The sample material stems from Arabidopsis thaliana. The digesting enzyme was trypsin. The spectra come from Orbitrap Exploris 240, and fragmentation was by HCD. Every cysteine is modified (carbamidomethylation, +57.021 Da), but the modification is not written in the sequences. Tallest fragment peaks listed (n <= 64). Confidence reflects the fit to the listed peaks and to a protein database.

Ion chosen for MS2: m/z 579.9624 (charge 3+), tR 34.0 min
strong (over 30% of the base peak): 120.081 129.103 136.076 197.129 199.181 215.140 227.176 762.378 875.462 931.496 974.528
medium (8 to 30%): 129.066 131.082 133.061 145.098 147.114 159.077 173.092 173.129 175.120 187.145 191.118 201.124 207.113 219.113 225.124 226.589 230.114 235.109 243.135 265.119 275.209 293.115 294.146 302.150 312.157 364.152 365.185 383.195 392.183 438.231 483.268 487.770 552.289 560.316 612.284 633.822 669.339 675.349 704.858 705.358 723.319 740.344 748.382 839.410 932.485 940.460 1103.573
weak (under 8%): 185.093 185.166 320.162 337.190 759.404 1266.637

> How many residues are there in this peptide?
Number of residues: 15.

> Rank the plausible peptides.
* EISAAYEVLSDEQKR	very high

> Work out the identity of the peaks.
int SA-CO 131.082; imm Y 136.076; int SA 159.077; int IS-CO 173.129; y1+ 175.120; int IS 201.124; int AY-CO 207.113; a2+ 215.140; b2-H2O+ 225.124; int SAA 230.114; int AY 235.109; b2+ 243.135; int YE-CO 265.119; int YE 293.115; b3-H2O+ 312.157; int AYE 364.152; b4-H2O+ 383.195; int YEV 392.183; y7++ 438.231; y8++ 487.770; y9++ 552.289; y4+ 560.316; y10++ 633.822; y11++ 669.339; y5+ 675.349; y12++ 704.858; y12++ iso1 705.358; y13++ 748.382; y6+ 762.378; y7+ 875.462; y8+ 974.528; y9+ 1103.573; y10+ 1266.637

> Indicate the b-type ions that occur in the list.
b2.

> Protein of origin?
(thale cress) hypothetical protein (AT9943_LOCUS5972, A0A7G2E8T0), residues 123 to 137 (shared; other genes: 4).

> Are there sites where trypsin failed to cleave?
After K14; 1 in total.

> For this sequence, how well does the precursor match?
m/z calculated: 579.9600. Resulting error: +4.2 ppm.